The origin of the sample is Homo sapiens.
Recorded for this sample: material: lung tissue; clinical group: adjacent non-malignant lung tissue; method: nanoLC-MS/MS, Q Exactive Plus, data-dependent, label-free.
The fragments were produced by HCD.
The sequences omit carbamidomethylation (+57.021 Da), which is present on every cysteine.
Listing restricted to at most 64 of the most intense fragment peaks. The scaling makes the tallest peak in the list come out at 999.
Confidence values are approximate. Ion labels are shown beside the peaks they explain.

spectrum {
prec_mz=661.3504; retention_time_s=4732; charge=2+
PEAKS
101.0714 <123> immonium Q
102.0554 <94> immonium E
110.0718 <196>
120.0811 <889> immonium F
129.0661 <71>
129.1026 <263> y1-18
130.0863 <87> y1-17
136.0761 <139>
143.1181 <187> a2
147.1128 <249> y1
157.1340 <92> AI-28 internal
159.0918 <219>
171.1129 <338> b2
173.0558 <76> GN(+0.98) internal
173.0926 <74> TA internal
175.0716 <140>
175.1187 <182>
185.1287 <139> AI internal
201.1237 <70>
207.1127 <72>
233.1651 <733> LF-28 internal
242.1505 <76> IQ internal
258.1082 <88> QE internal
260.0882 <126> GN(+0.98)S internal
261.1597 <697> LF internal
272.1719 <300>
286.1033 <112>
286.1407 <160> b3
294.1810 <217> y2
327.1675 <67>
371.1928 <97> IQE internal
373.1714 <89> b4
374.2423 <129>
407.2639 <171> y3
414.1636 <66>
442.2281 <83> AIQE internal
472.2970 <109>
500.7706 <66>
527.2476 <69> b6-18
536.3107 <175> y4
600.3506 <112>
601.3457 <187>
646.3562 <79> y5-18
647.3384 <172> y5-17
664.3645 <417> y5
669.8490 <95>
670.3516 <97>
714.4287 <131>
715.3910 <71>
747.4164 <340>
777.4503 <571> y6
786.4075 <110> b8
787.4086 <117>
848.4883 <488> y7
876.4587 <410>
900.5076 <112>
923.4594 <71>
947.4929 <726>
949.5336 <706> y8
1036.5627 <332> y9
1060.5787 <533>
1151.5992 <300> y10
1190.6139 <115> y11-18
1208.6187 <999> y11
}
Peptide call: IGN(+0.98)STAIQELFK
Posterior probability: 99%
Modified residues: deamidation on N3 | Calculated monoisotopic mass: 1320.6925 Da | Explained intensity: 66%